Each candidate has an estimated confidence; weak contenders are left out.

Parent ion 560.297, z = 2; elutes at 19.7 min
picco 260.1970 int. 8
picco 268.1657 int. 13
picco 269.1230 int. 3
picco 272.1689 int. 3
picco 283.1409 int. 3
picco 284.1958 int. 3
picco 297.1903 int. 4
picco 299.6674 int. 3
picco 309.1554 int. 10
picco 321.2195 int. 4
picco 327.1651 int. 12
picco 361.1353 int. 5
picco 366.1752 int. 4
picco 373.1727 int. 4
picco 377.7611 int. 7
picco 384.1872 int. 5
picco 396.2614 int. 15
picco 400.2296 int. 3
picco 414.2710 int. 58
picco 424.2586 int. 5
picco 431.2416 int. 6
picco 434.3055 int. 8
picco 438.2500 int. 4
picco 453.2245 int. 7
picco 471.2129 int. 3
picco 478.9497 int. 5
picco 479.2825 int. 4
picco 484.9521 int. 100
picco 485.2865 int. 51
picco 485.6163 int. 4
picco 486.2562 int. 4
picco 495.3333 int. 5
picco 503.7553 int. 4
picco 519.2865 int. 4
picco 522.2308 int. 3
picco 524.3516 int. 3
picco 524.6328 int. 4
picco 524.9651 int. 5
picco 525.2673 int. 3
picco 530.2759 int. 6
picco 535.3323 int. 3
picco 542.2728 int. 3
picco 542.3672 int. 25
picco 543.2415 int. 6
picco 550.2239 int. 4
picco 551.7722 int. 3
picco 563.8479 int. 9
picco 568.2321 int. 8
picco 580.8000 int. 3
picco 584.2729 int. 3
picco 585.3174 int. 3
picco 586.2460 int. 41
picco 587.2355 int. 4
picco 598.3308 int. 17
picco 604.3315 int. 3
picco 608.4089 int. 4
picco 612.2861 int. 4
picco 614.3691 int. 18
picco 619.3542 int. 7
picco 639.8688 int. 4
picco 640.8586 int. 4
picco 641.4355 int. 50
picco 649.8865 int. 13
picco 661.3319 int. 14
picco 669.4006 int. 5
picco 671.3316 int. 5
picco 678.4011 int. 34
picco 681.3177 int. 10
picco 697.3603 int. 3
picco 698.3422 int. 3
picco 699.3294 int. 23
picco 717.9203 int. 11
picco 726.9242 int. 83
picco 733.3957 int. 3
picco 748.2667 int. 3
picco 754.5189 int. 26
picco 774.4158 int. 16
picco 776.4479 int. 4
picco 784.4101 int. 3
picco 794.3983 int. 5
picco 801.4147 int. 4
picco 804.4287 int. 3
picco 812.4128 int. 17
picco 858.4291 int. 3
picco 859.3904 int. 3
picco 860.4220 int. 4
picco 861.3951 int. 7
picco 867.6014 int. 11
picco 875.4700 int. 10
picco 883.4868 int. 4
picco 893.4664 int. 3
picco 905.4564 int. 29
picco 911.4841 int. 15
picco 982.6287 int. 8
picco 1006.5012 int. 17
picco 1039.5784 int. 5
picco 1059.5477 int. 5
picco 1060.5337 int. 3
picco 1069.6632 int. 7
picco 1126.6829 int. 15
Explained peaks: 431.2416 y(3)+ +HFK, 661.3319 y(5)+ +TE, 774.4158 y(6)+ +L, 905.4564 y(7)+ +M, 1006.5012 y(8)+ +T, 503.7553 y(8)++, 542.2728 y(4)-H2O+
Peptide: ITMLTEHFK
How sure: 90%
Modified residues: none | Intensity explained: 8% | Cleavages seen: 5 of 8 | Taxon: Myxococcus xanthus | Precursor neutral mass: 1118.579 Da

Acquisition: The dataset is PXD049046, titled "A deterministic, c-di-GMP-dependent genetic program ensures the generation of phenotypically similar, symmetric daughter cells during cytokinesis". The sample originates from Myxococcus xanthus. Experimental condition: material: cells; treatment: biotin 100 µM and cephalexin 35 µg/ml; time: 4 h; medium: 1% CTT liquid medium; extract: streptavidin enrichment of biotinylated proteins, on-bead tryptic digest. The proteins were cleaved with trypsin. Acquisition: HCD on Orbitrap Exploris 480.